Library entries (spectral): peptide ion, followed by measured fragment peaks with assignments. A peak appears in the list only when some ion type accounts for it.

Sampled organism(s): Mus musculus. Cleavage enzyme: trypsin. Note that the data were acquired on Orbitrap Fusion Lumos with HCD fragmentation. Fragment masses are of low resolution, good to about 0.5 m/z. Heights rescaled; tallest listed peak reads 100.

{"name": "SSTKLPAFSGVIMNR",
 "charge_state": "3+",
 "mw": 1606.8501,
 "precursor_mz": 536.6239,
 "MZ": [120.1, 145.1, 147.1, 175.1, 289.2, 420.2, 421.1, 517.2, 533.3, 534.2, 632.3, 633.3, 685.4, 686.3, 689.3, 690.4, 776.4, 777.4, 832.4, 976.5],
 "ab": [58, 23, 43, 17, 15, 54, 18, 16, 100, 20, 38, 16, 56, 25, 44, 13, 41, 17, 13, 14],
 "ion": ["imm. F", "y2++", "a2+", "y1+ or b2+", "y2+", "y3+", "y3+ 13C", "b5+", "y4+", "y4+ 13C", "y5+", "y5+ 13C", "b7+", "b7+ 13C", "y6+", "y6+ 13C", "y7+", "y7+ 13C", "b8+", "b10+"]}
Confidence: 99%

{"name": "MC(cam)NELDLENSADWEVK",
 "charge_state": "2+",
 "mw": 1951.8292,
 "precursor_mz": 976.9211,
 "MZ": [129.1, 147.1, 246.1, 274.1, 292.0, 357.2, 375.2, 406.1, 507.2, 517.1, 535.1, 536.1, 561.2, 562.3, 630.2, 676.2, 747.3, 748.4, 834.3, 948.5, 1305.5],
 "ab": [12, 100, 8, 4, 18, 12, 5, 10, 5, 6, 14, 6, 21, 5, 6, 11, 10, 6, 10, 10, 5],
 "ion": ["y1-H2O+", "y1+", "y2+", "b2-H2O+", "b2+", "y3-H2O+", "y3+", "b3+", "a4+", "b4-H2O+", "b4+", "b4+ 13C", "y4+", "y4+ 13C", "b5-H2O+", "y5+", "y6+", "y6+ 13C", "y7+", "y8+", "y11+"]}
Confidence: 99%

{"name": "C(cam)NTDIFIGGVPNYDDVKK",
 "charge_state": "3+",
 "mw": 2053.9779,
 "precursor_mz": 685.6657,
 "MZ": [120.1, 136.1, 147.1, 275.1, 374.3, 376.2, 461.3, 474.1, 489.9, 576.2, 604.2, 733.3, 734.2, 751.2, 752.3, 767.4, 768.3, 832.3, 847.4, 848.3, 881.4, 882.4, 961.4, 978.4],
 "ab": [12, 6, 7, 15, 8, 13, 15, 9, 100, 6, 27, 11, 12, 31, 15, 13, 5, 14, 9, 5, 14, 7, 12, 67],
 "ion": ["imm. F", "imm. Y", "y1+", "y2+ or b2+", "y3+", "b3+", "b8++", "b4-NH3+", "b9++ or y8++", "a5+", "b5+ or y5+", "b6-H2O+", "b6-NH3+", "b6+", "b6+ 13C", "y6+", "y6+ 13C", "b15-H2O++", "b7-NH3+", "b7-NH3+ 13C", "y7+", "y7+ 13C", "y8-NH3+ or b9-NH3+", "y8+ or b9+"]}
Confidence: 99%

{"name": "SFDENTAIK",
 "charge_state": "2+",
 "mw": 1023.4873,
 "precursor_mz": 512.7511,
 "MZ": [120.1, 147.1, 207.2, 235.1, 260.2, 331.2, 350.1, 415.2, 432.2, 546.3, 547.3, 675.3, 772.4, 790.3, 791.3],
 "ab": [15, 8, 100, 12, 5, 4, 3, 3, 5, 7, 3, 10, 3, 60, 39],
 "ion": ["imm. F", "y1+", "a2+", "b2+", "y2+", "y3+", "b3+", "y4-NH3+", "y4+", "y5+", "y5+ 13C", "y6+", "y7-H2O+", "y7+", "y7+ 13C"]}
Confidence: 99%

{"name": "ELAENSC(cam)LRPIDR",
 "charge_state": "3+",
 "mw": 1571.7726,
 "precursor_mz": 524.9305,
 "MZ": [175.1, 215.2, 243.2, 296.2, 465.3, 500.3, 508.7, 557.3, 565.9, 621.5, 630.4, 665.9, 722.5],
 "ab": [10, 26, 6, 4, 6, 5, 12, 11, 47, 19, 54, 100, 8],
 "ion": ["y1+", "a2+", "b2+", "b3-H2O+", "y7++", "y4+", "y8++", "b5+", "y9++", "y10-H2O++", "y10++", "y11++", "y12++"]}
Confidence: 99%